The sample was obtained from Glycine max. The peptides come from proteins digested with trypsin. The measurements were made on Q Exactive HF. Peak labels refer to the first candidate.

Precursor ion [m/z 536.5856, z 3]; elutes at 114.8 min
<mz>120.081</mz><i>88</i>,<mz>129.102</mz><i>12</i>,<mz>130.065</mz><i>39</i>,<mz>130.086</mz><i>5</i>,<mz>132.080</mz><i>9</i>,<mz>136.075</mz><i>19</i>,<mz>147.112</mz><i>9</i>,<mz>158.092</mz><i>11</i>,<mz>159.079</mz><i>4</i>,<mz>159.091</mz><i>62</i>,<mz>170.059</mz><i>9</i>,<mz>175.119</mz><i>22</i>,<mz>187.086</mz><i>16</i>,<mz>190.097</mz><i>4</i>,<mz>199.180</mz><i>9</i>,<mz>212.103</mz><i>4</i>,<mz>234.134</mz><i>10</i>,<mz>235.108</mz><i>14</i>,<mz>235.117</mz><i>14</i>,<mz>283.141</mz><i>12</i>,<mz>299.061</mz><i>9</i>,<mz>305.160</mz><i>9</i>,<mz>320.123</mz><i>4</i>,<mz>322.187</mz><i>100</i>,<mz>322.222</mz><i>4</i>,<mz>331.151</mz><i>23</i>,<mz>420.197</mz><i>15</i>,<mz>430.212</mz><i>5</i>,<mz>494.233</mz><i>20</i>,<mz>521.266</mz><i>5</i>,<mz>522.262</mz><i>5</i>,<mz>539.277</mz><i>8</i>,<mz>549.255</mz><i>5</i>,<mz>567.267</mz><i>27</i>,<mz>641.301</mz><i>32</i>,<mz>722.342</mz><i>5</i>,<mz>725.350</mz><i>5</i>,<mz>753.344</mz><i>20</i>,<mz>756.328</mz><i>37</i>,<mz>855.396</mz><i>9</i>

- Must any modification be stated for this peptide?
  No reportable modification.

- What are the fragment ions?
  120.081: immonium F, 158.092: y1-NH3, 159.091: immonium W, 175.119: y1, 212.103: int PN, 235.117: b2, 283.141: int PNA, 305.160: y2-NH3, 320.123: int DFG, 322.187: y2, 331.151: b3-H2O, 420.197: b4, 494.233: y4, 549.255: b5-H2O, 567.267: b5, 641.301: y5, 725.350: a6, 753.344: b6, 756.328: y6, 855.396: y7

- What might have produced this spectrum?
  HPNAFWVDFGDFR (confident)